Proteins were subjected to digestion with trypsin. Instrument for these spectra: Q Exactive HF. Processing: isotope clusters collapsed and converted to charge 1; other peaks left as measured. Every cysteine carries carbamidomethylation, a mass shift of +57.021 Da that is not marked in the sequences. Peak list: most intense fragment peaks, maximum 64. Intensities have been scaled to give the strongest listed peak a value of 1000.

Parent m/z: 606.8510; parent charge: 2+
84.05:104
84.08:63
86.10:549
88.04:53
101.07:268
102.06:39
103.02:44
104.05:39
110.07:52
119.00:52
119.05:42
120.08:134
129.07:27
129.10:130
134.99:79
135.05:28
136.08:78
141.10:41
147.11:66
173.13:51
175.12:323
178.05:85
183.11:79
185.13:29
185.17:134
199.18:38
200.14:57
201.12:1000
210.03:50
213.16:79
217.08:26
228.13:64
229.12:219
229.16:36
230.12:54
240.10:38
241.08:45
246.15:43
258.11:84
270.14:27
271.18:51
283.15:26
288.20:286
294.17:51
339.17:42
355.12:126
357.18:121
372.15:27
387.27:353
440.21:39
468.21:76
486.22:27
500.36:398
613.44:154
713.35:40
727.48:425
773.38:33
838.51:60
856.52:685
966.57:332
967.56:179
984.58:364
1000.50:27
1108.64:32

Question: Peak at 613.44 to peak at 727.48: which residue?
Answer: The gap is 114.04, which matches asparagine (N), residue mass 114.04.

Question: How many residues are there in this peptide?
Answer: It contains 10 residues.

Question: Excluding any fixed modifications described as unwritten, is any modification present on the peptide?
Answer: No, nothing to report.

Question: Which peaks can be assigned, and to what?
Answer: 175.12 -> y1; 288.20 -> y2; 387.27 -> y3; 500.36 -> y4; 613.44 -> y5; 727.48 -> y6; 856.52 -> y7; 984.58 -> y8; 229.12 -> b2; 357.18 -> b3; 486.22 -> b4; 713.35 -> b6; 271.18 -> y2-NH3; 966.57 -> y8-H2O; 967.56 -> y8-NH3; 339.17 -> b3-H2O; 468.21 -> b4-H2O; 88.04 -> a1; 201.12 -> a2; 185.17 -> int. LV-CO; 200.14 -> int. NL-CO; 213.16 -> int. LV; 228.13 -> int. NL; 240.10 -> int. QE-H2O; 258.11 -> int. QE; 372.15 -> int. QEN; 84.05 -> imm(E-H2O); 86.10 -> imm(L/I); 101.07 -> imm(Q); 102.06 -> imm(E)

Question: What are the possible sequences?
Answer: DLQENLLVLR
Estimated confidence: 0.99

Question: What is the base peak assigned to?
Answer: The peak at m/z 201.12 comes from a2, that is, the first 2 residues (DL), charge 1+, minus CO.

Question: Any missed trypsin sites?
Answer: No site was missed.